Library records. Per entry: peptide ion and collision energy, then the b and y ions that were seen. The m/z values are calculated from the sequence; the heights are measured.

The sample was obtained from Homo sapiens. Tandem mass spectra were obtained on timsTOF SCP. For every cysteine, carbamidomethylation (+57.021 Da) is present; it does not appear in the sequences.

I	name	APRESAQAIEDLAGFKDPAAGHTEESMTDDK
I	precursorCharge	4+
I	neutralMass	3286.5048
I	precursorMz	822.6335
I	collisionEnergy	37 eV
         mz  norm. int.         Ion
-----------------------------------
   262.1397          46          y2
   370.6879          79       b7^2+
   377.1667          46          y3
   454.2408          55          b4
   462.7485          73       b9^2+
   541.2729          55          b5
   584.7833           5      b11^2+
   596.7430          79      y10^2+
   612.3100          42          b6
   641.3253          58      b12^2+
   660.7723          41      y12^2+
   705.3546          40      b14^2+
   740.3686          56          b7
   744.8172          74      y14^2+
   778.8888          54      b15^2+
   811.4057          42          b8
   825.3295          88          y7
   866.3782          55      y16^2+
   900.4498          71      b17^2+
   924.4897          57          b9
   939.9124          99      y17^2+
   954.3721          33          y8
   968.4231         100      y18^2+
   984.4947          34      b19^2+
  1003.9417          65      y19^2+
  1048.5240          74      b21^2+
  1055.4198          50          y9
  1117.9972          30      y21^2+
  1168.5593          47         b11
  1409.7019          31         b14
//

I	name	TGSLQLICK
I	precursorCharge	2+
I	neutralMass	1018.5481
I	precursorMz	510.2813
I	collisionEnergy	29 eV
         mz  norm. int.         Ion
-----------------------------------
   246.1084           7          b3
   307.1435          73          y2
   420.2275          64          y3
   533.3116          60          y4
   600.3351          49          b6
   661.3702         100          y5
   713.4192          40          b7
   774.4542          60          y6
   861.4863          69          y7
   918.5077          71          y8
//

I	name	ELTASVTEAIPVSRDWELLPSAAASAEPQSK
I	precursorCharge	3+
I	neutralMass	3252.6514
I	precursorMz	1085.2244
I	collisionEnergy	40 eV
         mz  norm. int.         Ion
-----------------------------------
   415.2187          52          b4
   459.2562          57          y4
   502.2508          76          b5
   572.2856          77      y12^2+
   601.3192           7          b6
   659.3359          62          y6
   702.3668          20          b7
   746.3679          50          y7
   831.4094           6          b8
   878.4492          31      b16^2+
   888.4421         100          y9
   902.4465          42          b9
   959.4792          31         y10
   999.5126          60      b18^2+
  1015.5306          39         b10
  1056.0546          56      b19^2+
  1219.1342          75      b23^2+
//